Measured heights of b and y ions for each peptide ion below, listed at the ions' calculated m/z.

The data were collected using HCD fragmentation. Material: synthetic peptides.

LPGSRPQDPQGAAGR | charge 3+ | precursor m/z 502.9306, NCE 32
(175.119 73) <y1>
(211.144 65) <b2>
(232.140 33) <y2>
(303.178 56) <y3>
(328.677 300) <y7^2+>
(374.215 53) <y4>
(426.222 55) <b8^2+>
(431.236 426) <y5>
(538.778 25) <b10^2+>
(559.295 88) <y6>
(567.289 23) <b11^2+>
(576.797 41) <y11^2+>
(620.313 137) <y12^2+>
(638.326 26) <b13^2+>
(648.824 1000) <y13^2+>
(656.347 514) <y7>
(697.350 923) <y14^2+>
(851.437 57) <b8>
(996.486 29) <y10>

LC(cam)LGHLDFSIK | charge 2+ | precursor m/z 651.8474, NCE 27
(147.113 284) <y1>
(260.197 104) <y2>
(274.122 834) <b2>
(347.229 78) <y3>
(387.206 119) <b3>
(430.237 62) <y7^2+>
(444.228 56) <b4>
(458.748 103) <y8^2+>
(494.297 362) <y4>
(515.290 505) <y9^2+>
(522.253 46) <b9^2+>
(581.286 192) <b5>
(595.305 1000) <y10^2+>
(609.324 203) <y5>
(694.370 129) <b6>
(722.408 223) <y6>
(809.397 310) <b7>
(859.467 299) <y7>
(916.489 854) <y8>
(956.466 90) <b8>
(1029.573 940) <y9>
(1043.498 216) <b9>
(1156.582 129) <b10>
(1189.603 65) <y10>

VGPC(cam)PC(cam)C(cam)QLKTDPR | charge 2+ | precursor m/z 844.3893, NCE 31
(157.097 2) <b2>
(175.119 44) <y1>
(272.172 1000) <y2>
(387.199 12) <y3>
(414.181 22) <b4>
(488.246 14) <y4>
(511.233 3) <b5>
(616.341 15) <y5>
(637.803 22) <y10^2+>
(671.264 5) <b6>
(717.818 7) <y11^2+>
(729.425 8) <y6>
(766.344 49) <y12^2+>
(794.855 30) <y13^2+>
(831.295 4) <b7>
(857.484 5) <y7>
(959.353 6) <b8>
(1017.515 7) <y8>
(1072.437 12) <b9>
(1177.545 6) <y9>
(1200.532 10) <b10>
(1274.598 94) <y10>
(1301.580 4) <b11>
(1416.607 208) <b12>
(1434.629 8) <y11>

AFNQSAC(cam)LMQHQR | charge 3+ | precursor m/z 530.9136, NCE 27
(175.119 123) <y1>
(219.113 317) <b2>
(303.178 61) <y2>
(333.156 64) <b3>
(440.236 84) <y3>
(486.729 75) <y7^2+>
(522.247 349) <y8^2+>
(565.763 507) <y9^2+>
(568.295 114) <y4>
(629.793 161) <y10^2+>
(686.814 1000) <y11^2+>
(699.336 137) <y5>
(760.348 67) <y12^2+>
(812.420 67) <y6>
(972.450 76) <y7>
(1043.487 27) <y8>
(1130.519 33) <y9>

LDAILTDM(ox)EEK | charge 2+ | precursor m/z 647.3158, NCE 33
(147.113 99) <y1>
(229.118 739) <b2>
(276.155 58) <y2>
(300.155 1000) <b3>
(405.198 50) <y3>
(413.239 156) <b4>
(441.200 23) <y7^2+>
(497.742 8) <y8^2+>
(552.233 123) <y4>
(667.260 138) <y5>
(768.308 475) <y6>
(881.392 623) <y7>
(994.476 152) <y8>
(1065.513 114) <y9>
(1180.540 80) <y10>

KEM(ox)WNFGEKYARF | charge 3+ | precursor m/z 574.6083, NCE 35
(166.086 247) <y1>
(258.145 75) <b2>
(278.648 19) <y4^2+>
(296.133 16) <b4^2+>
(322.187 82) <y2>
(342.695 177) <y5^2+>
(353.155 69) <b5^2+>
(393.224 369) <y3>
(405.180 73) <b3>
(407.216 25) <y6^2+>
(426.689 9) <b6^2+>
(435.727 178) <y7^2+>
(455.200 8) <b7^2+>
(509.261 178) <y8^2+>
(556.288 1000) <y4>
(566.283 174) <y9^2+>
(591.260 54) <b4>
(659.322 183) <y10^2+>
(665.300 24) <b10^2+>
(684.383 372) <y5>
(705.302 118) <b5>
(732.840 106) <y11^2+>
(797.361 80) <y12^2+>
(813.425 146) <y6>
(870.447 394) <y7>
(909.392 27) <b7>
(1017.515 135) <y8>
(1038.435 27) <b8>
(1131.558 99) <y9>
(1317.637 6) <y10>

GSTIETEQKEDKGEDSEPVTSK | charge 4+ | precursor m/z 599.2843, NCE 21
(145.061 165) <b2>
(246.108 48) <b3>
(266.160 279) <y5^2+>
(335.193 31) <y3>
(359.193 42) <b4>
(531.314 333) <y5>
(559.604 31) <y15^3+>
(602.618 23) <y16^3+>
(636.301 180) <y17^3+>
(679.315 982) <y18^3+>
(710.826 19) <y13^2+>
(717.010 954) <y19^3+>
(747.388 26) <y7>
(750.692 1000) <y20^3+>
(766.857 17) <b14^2+>
(824.371 21) <b15^2+>
(867.887 52) <b16^2+>
(932.408 112) <b17^2+>

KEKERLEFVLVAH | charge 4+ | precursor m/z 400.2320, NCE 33
(156.077 1000) <y1>
(163.595 10) <y3^2+>
(220.137 45) <y4^2+>
(227.114 511) <y2>
(258.145 18) <b2>
(305.175 8) <b7^3+>
(326.182 315) <y3>
(336.195 10) <b5^2+>
(354.198 10) <b8^3+>
(386.240 6) <b3>
(387.221 3) <b9^3+>
(392.737 19) <b6^2+>
(439.266 260) <y4>
(457.259 244) <b7^2+>
(530.793 438) <b8^2+>
(538.335 17) <y5>
(580.327 151) <b9^2+>
(636.869 9) <b10^2+>
(671.383 8) <b5>
(913.510 41) <b7>
(1060.579 25) <b8>

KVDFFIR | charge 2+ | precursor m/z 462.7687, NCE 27
(175.119 77) <y1>
(228.171 61) <b2>
(288.203 21) <y2>
(343.198 55) <b3>
(435.271 64) <y3>
(490.266 7) <b4>
(582.340 258) <y4>
(637.334 15) <b5>
(697.367 1000) <y5>
(750.419 22) <b6>
(796.435 732) <y6>

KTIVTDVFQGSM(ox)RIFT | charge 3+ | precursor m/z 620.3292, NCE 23
(120.066 395) <y1>
(230.150 23) <b2>
(267.134 596) <y2>
(329.692 15) <b6^2+>
(342.181 9) <y5^2+>
(343.234 50) <b3>
(379.226 104) <b7^2+>
(380.218 8) <y3>
(385.697 47) <y6^2+>
(414.208 110) <y7^2+>
(442.302 133) <b4>
(452.761 174) <b8^2+>
(478.237 310) <y8^2+>
(516.790 216) <b9^2+>
(536.319 71) <y4>
(543.350 51) <b5>
(545.301 104) <b10^2+>
(551.771 164) <y9^2+>
(588.817 18) <b11^2+>
(601.305 9) <y10^2+>
(658.377 204) <b6>
(658.819 5) <y11^2+>
(662.334 14) <b12^2+>
(683.354 86) <y5>
(709.343 30) <y12^2+>
(740.385 167) <b13^2+>
(757.445 821) <b7>
(758.877 7) <y13^2+>
(770.387 136) <y6>
(796.927 1000) <b14^2+>
(827.408 664) <y7>
(870.461 454) <b15^2+>
(904.514 296) <b8>
(955.467 176) <y8>
(1032.572 66) <b9>
(1089.594 13) <b10>
(1102.535 24) <y9>

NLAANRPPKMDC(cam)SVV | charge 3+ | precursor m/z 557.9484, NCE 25
(118.086 114) <y1>
(217.155 27) <y2>
(228.134 261) <b2>
(299.171 108) <b3>
(370.208 25) <b4>
(464.217 16) <y4>
(579.244 12) <y5>
(640.353 73) <b6>
(651.818 23) <y11^2+>
(684.829 11) <b12^2+>
(687.337 195) <y12^2+>
(722.855 1000) <y13^2+>
(728.345 67) <b13^2+>
(777.879 50) <b14^2+>
(779.397 40) <y14^2+>
(1032.485 16) <y9>

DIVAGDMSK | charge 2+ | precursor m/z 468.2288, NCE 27
(147.113 18) <y1>
(229.118 517) <b2>
(234.145 71) <y2>
(328.187 113) <b3>
(354.173 54) <y7^2+>
(365.185 82) <y3>
(399.224 14) <b4>
(480.212 20) <y4>
(537.234 291) <y5>
(608.271 688) <y6>
(707.339 1000) <y7>
(820.423 4) <y8>

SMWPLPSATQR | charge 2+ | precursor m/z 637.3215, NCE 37
(175.119 134) <y1>
(219.080 57) <b2>
(303.178 15) <y2>
(330.177 139) <y6^2+>
(405.159 14) <b3>
(475.262 37) <y4>
(502.212 37) <b4>
(562.294 57) <y5>
(659.347 632) <y6>
(772.431 106) <y7>
(869.484 1000) <y8>
(1055.563 66) <y9>